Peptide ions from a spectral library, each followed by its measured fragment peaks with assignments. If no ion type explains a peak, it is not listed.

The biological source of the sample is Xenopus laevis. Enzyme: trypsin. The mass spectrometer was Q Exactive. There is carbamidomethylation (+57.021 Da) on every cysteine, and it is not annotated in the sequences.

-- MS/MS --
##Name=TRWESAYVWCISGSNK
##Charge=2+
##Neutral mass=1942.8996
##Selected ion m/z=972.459
| ProductMz | Height | Annotation |
| ---: | ---: | ---: |
| 136.076 | 39 | Y immonium |
| 147.113 | 33 | y(1) |
| 159.092 | 56 | W immonium |
| 241.129 | 36 | b(2)-17 |
| 244.129 | 28 | y(2)-17 |
| 258.155 | 24 | b(2) |
| 261.156 | 53 | y(2) |
| 347.116 | 33 | int WC |
| 348.188 | 32 | y(3) |
| 387.199 | 10 | y(4)-18 |
| 405.209 | 47 | y(4) |
| 492.242 | 100 | y(5) |
| 573.278 | 21 | b(4) |
| 588.291 | 8 | y(6)-17 |
| 605.325 | 28 | y(6) |
| 660.313 | 8 | b(5) |
| 703.355 | 9 | a(6) |
| 731.346 | 26 | b(6) |
| 765.358 | 41 | y(7) |
| 866.419 | 35 | a(7) |
| 894.400 | 80 | b(7) |
| 951.431 | 43 | y(8) |
| 965.488 | 67 | a(8) |
| 993.475 | 80 | b(8) |
| 1050.508 | 8 | y(9) |
| 1151.564 | 35 | a(9) |
| 1179.556 | 40 | b(9) |
| 1339.588 | 37 | b(10) |
| 1424.682 | 66 | a(11) |
| 1452.667 | 23 | b(11) |
| 1539.718 | 8 | b(12) |
Confidence: 0.99